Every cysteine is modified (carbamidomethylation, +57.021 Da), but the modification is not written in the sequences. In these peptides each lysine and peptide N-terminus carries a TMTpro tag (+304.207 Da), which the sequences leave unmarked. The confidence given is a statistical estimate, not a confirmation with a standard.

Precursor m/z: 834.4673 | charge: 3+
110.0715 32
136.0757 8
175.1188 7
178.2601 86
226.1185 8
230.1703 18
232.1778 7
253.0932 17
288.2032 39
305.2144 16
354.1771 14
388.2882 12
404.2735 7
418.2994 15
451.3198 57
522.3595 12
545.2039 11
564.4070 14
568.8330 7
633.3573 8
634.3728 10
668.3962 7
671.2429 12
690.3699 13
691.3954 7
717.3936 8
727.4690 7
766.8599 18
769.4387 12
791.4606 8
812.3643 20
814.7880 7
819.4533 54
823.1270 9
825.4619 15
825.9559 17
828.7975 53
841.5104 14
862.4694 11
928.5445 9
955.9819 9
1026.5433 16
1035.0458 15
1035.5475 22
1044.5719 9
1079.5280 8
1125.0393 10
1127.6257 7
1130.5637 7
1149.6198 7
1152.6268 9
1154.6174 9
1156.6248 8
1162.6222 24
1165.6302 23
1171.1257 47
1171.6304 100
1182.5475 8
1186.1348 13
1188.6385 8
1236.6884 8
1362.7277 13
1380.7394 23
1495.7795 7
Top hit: SYLTPVRDEEAESLRK
Estimated probability: 0.90
Competing matches: -
Elemental formula: C97[13C]14H183N25[15N]4O35; Theoretical neutral mass: 2500.3782 Da; Precursor mass error: +0.7 ppm; Explained intensity: 20%; Observed mass: 2500.380 Da; Residues the ladder does not order: S1-L3, P5-R7, E10-E12, S13-R15
Peak labels: {"y1": 451.3198, "prec-NH3^3+": 828.7975, "y9": 1380.7394, "cleaved tag": 305.2144, "y9-H2O": 1362.7277, "b4": 769.4387, "b8": 1236.6884, "y8^2+": 633.3573, "Y immonium": 136.0757, "y7^2+": 568.8330, "y4^2+": 404.2735, "b3": 668.3962}

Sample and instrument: The sample analysed here came from Mus musculus. Sample details: material: heart. The digest was prepared with trypsin. The instrument in this experiment was Orbitrap Fusion Lumos; ions were fragmented by HCD.